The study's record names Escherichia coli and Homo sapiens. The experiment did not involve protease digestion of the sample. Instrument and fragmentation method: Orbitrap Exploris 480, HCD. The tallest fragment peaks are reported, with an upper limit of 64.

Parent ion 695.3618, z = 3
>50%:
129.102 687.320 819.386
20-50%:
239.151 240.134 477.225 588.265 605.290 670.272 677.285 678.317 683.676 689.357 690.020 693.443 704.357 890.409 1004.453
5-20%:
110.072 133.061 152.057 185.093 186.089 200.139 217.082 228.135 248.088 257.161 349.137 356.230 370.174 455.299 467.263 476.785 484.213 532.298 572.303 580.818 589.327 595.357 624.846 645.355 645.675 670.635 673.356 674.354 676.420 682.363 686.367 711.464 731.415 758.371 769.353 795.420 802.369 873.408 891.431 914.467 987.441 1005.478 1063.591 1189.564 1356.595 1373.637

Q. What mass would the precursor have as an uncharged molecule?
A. Multiplying (m/z − 1.00728) by 3 gives a neutral mass of 2083.064 Da.

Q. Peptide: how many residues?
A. 19 residues.

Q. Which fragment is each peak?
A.
- 133.061: y1 +N
- 248.088: y2 +D
- 349.137: y3 +T
- 477.225: y4 +K
- 605.290: y5 +Q
- 704.357: y6 +V
- 819.386: y7 +D
- 890.409: y8 +A
- 1004.453: y9 +N
- 1189.564: y11 +GQ
- 1373.637: y13 +PS
- 687.320: y13²⁺
- 914.467: y17²⁺
- 257.161: b2 +QK
- 711.464: b6
- 356.230: b6²⁺
- 476.785: b9²⁺ +PSG
- 588.265: y5-NH3
- 802.369: y7-NH3
- 873.408: y8-NH3
- 987.441: y9-NH3
- 1356.595: y13-NH3
- 678.317: y13-H2O²⁺
- 239.151: b2-H2O
- 240.134: b2-NH3
- 467.263: b4-NH3
- 595.357: b5-NH3
- 693.443: b6-H2O
- 1063.591: b10-NH3
- 532.298: b10-NH3²⁺
- 589.327: b11-NH3²⁺
- 624.846: b12-NH3²⁺
- 682.363: b13-NH3²⁺
- 795.420: b15-H2O²⁺
- 689.357: precursor-H2O³⁺
- 185.093: internal PS
- 186.089: internal GQ
- 200.139: internal NL-CO
- 217.082: internal TD
- 228.135: internal NL
- 370.174: internal PSGQ
- 455.299: internal NLKV
- 484.213: internal PSGQN

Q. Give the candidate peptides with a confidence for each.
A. QKNLKVPSGQNADVQKTDN, very strong, 99%

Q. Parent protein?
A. N-alpha-acetyltransferase 50 (NAA50, Q9GZZ1, Homo sapiens), residues 151 to 169.

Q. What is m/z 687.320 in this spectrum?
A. m/z 687.320 = y13²⁺; the last 13 residues (PSGQNADVQKTDN), charge 2+.